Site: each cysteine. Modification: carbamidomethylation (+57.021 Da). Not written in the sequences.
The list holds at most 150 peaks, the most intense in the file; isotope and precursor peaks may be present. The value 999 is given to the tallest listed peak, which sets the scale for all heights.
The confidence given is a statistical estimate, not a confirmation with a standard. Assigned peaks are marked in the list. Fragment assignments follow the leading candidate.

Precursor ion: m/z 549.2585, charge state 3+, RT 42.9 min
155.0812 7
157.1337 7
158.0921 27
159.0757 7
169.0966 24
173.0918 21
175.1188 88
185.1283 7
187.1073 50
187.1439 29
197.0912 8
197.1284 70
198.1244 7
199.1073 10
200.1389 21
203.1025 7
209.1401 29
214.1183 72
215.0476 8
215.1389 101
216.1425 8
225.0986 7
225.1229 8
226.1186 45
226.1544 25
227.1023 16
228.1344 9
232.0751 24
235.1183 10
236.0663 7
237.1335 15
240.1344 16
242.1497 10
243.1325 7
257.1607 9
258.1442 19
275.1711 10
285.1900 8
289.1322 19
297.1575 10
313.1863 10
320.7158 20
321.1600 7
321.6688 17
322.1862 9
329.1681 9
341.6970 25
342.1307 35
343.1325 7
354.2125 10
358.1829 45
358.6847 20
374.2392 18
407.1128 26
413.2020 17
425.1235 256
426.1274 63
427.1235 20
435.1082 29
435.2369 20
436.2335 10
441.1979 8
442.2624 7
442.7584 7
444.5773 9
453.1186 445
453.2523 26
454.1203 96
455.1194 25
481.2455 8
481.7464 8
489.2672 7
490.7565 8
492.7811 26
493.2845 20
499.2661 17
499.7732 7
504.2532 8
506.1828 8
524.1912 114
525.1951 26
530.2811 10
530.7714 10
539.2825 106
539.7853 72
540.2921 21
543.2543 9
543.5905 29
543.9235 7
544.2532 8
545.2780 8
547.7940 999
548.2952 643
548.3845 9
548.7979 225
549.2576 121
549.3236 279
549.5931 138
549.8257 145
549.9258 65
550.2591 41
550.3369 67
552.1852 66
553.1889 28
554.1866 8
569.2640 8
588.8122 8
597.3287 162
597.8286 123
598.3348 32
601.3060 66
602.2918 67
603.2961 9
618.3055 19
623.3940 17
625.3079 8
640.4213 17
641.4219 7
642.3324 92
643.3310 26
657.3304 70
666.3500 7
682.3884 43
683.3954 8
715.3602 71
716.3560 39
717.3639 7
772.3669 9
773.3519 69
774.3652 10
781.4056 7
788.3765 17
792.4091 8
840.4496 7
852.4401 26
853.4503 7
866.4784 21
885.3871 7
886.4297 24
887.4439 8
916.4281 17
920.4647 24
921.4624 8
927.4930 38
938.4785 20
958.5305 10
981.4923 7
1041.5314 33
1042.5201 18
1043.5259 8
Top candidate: none found
Observed mass: 1644.754 Da

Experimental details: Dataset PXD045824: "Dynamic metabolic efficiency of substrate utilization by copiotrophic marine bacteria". The study covers Alteromonas macleodii and Ruegeria pomeroyi DSS-3. Two copiotrophic marine bacteria, Ruegeria pomeroyi DSS-3 and Alteromonas macleodii MIT1002, were grown in batch culture on glucose, acetate, or both at equal carbon equivalents. Growth, uptake, respiration and gene and protein expression were followed through the growth cycle to understand determinants of bacterial growth and carbon use efficiency. Proteomes of biological triplicates were measured by label-free LC-MS/MS. Recorded for this sample: strain: DSS-3; material: cells; medium: acetate. Peptides were generated by digestion with trypsin. The mass spectrometer was Orbitrap Fusion.